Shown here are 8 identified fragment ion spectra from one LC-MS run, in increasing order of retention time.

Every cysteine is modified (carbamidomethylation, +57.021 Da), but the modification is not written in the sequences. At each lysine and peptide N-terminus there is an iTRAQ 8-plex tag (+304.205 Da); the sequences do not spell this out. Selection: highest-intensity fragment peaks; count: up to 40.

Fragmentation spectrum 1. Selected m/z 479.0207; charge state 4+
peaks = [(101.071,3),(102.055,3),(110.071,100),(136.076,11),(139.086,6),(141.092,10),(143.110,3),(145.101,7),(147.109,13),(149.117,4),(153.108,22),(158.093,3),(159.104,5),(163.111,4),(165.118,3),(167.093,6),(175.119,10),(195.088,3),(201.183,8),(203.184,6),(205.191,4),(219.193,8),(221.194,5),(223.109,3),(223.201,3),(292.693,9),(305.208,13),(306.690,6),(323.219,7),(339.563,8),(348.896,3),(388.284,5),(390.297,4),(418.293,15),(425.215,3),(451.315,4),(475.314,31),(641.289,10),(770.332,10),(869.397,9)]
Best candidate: IGHKVESESYR, 0.99
Mods: only the fixed ones; Molecular formula: C70[13C]14H137N23[15N]2O25; Precursor error: -4.7 ppm
Fragment matches:
ion	m/z
immonium H	110.071
b2	475.314
b1	418.293
immonium Y	136.076
y6	770.332
y1	175.119
y5	641.289
y7	869.397
b3(2+)	306.690
int GH-CO	167.093
a1	390.297
b4(3+)	348.896
y3	425.215
int GH	195.088
y1-NH3	158.093
immonium E	102.055

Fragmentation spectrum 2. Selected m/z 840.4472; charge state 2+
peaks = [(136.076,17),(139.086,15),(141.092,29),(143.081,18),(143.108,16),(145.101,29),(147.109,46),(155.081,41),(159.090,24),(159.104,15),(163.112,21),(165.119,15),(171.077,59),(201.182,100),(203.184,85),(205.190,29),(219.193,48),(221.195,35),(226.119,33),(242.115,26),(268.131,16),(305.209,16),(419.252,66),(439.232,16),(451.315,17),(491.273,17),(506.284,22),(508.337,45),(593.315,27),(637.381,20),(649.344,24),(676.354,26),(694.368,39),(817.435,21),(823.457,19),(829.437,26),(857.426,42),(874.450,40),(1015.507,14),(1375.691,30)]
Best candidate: NSSTYWEGK, 0.99
Mods: only the fixed ones; Molecular formula: C61[13C]14H114N18[15N]2O23; Precursor error: +1.3 ppm
Fragment matches:
ion	m/z
b1	419.252
y2	508.337
b5	857.426
b4	694.368
b3	593.315
a5	829.437
b4-H2O	676.354
immonium W	159.090
b2	506.284
y3	637.381
y4	823.457
y1	451.315
immonium Y	136.076
tag ion	305.209

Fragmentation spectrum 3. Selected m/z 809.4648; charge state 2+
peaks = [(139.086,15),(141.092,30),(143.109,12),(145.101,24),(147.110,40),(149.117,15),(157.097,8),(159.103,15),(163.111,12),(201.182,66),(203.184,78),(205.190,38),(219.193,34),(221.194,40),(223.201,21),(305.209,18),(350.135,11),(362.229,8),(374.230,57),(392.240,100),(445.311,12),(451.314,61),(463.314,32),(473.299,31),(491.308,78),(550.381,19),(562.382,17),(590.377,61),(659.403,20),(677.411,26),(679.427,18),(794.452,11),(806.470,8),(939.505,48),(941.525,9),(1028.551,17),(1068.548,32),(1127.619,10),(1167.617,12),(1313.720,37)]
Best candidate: SVVSFDEVK, 0.99
Mods: only the fixed ones; Molecular formula: C59[13C]14H120N16[15N]2O22; Precursor error: -5.2 ppm; Taxon: Capra hircus
Fragment matches:
ion	m/z
b1	392.240
b2	491.308
y1	451.314
b3	590.377
b6	939.505
a2	463.314
b7	1068.548
b2-H2O	473.299
b4	677.411
b4-H2O	659.403
y2	550.381
y3	679.427
tag ion	305.209
y6	1028.551
a3	562.382
b8	1167.617
y4	794.452
int SFD	350.135
y7	1127.619
y5	941.525
b5-H2O	806.470

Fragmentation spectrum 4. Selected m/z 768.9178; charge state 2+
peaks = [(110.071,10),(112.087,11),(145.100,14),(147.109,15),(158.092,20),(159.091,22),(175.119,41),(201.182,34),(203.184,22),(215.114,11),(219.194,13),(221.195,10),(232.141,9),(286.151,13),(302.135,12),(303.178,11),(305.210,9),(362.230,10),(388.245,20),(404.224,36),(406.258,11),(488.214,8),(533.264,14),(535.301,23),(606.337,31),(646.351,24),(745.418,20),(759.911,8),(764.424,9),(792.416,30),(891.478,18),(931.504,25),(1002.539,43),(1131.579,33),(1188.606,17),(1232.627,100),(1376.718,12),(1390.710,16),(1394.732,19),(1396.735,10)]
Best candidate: TEAWVLETAGR, 0.99
Mods: only the fixed ones; Molecular formula: C61[13C]7H109N18[15N]O21; Precursor error: -2.6 ppm
Fragment matches:
ion	m/z
y9	1002.539
y1	175.119
y4	404.224
y10	1131.579
b3	606.337
b4	792.416
y8	931.504
y6	646.351
b2	535.301
immonium W	159.091
y7	745.418
y1-NH3	158.092
b5	891.478
y5	533.264
y3-NH3	286.151
int ETA	302.135
b1	406.258
y3	303.178
y2-NH3	215.114
immonium R-NH3	112.087
y2	232.141
tag ion	305.210
a4	764.424
parent-H2O(2+)	759.911

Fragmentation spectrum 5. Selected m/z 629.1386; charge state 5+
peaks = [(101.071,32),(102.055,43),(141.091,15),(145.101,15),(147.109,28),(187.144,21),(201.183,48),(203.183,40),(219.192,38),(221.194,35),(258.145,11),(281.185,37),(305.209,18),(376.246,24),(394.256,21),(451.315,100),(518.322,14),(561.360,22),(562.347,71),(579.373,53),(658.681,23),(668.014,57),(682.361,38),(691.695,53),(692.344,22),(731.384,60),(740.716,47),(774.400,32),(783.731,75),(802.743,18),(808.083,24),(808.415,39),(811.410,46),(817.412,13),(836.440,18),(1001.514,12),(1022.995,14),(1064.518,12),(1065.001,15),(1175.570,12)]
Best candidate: AAALRPEEDGAFRPSEAFETLQK, 0.90
Mods: only the fixed ones; Molecular formula: C125[13C]14H221N37[15N]2O43; Precursor error: -4.8 ppm
Fragment matches:
ion	m/z
y1	451.315
b19(3+)	783.731
y2-NH3	562.347
b16(3+)	668.014
y2	579.373
b17(3+)	691.695
b18(3+)	740.716
immonium E	102.055
immonium Q	101.071
b1	376.246
y2-H2O	561.360
b5(2+)	394.256
tag ion	305.209
b13-NH3(2+)	836.440
b3	518.322
b20(3+)	817.412
b16(2+)	1001.514

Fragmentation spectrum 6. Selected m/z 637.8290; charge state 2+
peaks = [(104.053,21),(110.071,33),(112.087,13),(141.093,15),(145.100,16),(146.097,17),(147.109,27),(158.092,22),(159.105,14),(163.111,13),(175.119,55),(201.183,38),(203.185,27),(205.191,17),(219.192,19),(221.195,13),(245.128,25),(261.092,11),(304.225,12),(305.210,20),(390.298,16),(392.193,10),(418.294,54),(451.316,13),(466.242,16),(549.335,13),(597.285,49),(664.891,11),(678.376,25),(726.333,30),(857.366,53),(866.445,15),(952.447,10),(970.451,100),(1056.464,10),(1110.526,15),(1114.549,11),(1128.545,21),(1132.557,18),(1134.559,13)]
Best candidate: LMEMGFSR, 0.99
Mods: only the fixed ones; Molecular formula: C48[13C]7H91N14[15N]O15S2; Precursor error: -2.4 ppm; Taxon: Capra hircus
Fragment matches:
ion	m/z
y1	175.119
b1	418.294
y7	857.366
y5	597.285
y6	726.333
y2-NH3	245.128
b3	678.376
y1-NH3	158.092
immonium M	104.053
a1	390.298
y4	466.242
b5	866.445
immonium R-NH3	112.087
b2	549.335
int ME	261.092
y3-NH3	392.193

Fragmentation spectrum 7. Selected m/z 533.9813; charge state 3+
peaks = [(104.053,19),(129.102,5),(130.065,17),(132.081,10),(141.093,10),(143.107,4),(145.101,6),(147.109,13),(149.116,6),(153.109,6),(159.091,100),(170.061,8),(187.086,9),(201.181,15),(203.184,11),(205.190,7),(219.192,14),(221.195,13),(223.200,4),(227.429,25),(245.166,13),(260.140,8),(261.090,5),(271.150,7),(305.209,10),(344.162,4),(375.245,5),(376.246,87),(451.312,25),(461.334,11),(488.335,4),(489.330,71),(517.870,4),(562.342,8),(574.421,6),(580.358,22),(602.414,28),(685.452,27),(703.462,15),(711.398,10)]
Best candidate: AIITWMEK, 0.99
Mods: only the fixed ones; Molecular formula: C60[13C]14H122N16[15N]2O18S; Precursor error: -5.9 ppm
Fragment matches:
ion	m/z
immonium W	159.091
b1	376.246
b2	489.330
b3	602.414
b4-H2O	685.452
y1	451.312
y2	580.358
immonium M	104.053
b4	703.462
a2	461.334
y3	711.398
tag ion	305.209
y2-H2O	562.342
a3	574.421
int ME	261.090

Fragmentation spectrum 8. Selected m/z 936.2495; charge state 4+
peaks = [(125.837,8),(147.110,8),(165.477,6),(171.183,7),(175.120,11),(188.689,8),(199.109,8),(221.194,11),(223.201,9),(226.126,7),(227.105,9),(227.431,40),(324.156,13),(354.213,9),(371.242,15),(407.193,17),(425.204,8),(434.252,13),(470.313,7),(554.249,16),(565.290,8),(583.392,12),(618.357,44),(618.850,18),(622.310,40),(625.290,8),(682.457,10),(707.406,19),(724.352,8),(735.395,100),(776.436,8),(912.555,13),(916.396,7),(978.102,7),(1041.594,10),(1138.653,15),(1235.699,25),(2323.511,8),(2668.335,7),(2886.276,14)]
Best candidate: EMGLPPETEAVLDKDMAAPPETEVIVPVR, 0.90
Mods: only the fixed ones; Molecular formula: C151[13C]14H273N39[15N]2O52S2; Precursor error: -3.8 ppm; Taxon: Capra hircus
Fragment matches:
ion	m/z
b4	735.395
y11(2+)	618.357
b3	622.310
y11	1235.699
a4	707.406
int PPETE	554.249
y3	371.242
y10	1138.653
int PPE	324.156
y8	912.555
b1	434.252
y5	583.392
y1	175.120
y9	1041.594
y6	682.457
y3-NH3	354.213
b2	565.290
int PPET	425.204
y4	470.313

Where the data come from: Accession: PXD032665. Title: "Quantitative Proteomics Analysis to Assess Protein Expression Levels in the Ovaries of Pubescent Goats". The sample material stems from Capra hircus. The sample: strain: Anhui white goat; material: ovary; itraq mix: prepubertal and pubertal ovaries. Digest: trypsin. Instrument: Q Exactive HF.